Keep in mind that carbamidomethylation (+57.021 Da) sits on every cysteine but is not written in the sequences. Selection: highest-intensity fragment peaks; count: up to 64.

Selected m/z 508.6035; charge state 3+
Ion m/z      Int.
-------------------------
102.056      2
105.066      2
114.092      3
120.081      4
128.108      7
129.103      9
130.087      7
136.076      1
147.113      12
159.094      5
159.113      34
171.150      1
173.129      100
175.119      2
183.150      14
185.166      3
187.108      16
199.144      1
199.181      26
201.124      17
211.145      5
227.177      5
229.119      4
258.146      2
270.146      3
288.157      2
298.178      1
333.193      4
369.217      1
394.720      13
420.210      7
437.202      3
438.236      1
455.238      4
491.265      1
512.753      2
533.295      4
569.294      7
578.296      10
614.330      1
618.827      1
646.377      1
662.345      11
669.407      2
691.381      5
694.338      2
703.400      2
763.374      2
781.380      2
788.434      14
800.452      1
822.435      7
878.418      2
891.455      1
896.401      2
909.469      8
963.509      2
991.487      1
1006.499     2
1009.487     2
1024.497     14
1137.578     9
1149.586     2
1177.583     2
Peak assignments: nothing assigned
Sequence: no confident match
Measured neutral mass: 1522.789 Da

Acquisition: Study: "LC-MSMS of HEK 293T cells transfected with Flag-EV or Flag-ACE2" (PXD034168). Derived from Homo sapiens. Proteins were proteolysed with trypsin. MS2 spectra: HCD, acquired on Q Exactive HF.